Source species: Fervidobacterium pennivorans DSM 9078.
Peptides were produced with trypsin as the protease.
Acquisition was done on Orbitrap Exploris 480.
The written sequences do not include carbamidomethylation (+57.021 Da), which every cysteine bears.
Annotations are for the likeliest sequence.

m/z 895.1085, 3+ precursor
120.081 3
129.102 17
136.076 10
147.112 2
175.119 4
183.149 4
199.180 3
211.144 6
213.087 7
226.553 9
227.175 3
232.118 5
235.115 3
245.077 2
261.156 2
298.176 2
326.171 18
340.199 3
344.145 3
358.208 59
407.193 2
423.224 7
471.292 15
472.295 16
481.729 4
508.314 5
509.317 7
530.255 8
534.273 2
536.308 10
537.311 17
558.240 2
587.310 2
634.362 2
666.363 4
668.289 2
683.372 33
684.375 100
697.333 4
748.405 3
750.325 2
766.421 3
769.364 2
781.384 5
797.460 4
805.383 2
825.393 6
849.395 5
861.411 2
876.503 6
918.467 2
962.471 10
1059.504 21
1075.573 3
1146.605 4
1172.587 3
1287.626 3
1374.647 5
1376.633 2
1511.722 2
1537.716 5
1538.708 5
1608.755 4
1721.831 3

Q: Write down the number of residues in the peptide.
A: Its length is 22 residues.

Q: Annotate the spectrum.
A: imm(Y) 136.08, y1 175.12, internal DLP 326.17, internal VDE 344.15, b3 407.19, y7++ 481.73, y8++ 530.26, y4 534.27, y5 697.33, b6 750.33, y12++ 769.36, y6 825.39, b7 849.40, y14++ 861.41, b8 962.47, y8 1059.50, b9 1075.57, b10 1146.61, y9 1172.59, y10 1287.63, y11 1374.65, b13 1511.72, y12 1537.72, y12 isotope 1538.71, y13 1608.76, b15 1721.83

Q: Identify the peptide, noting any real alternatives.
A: KYDVDEVILAYSDLPHQYVMER, probability 99%

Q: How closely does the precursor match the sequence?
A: Compared with the calculated m/z (895.1073), the error amounts to +1.4 ppm.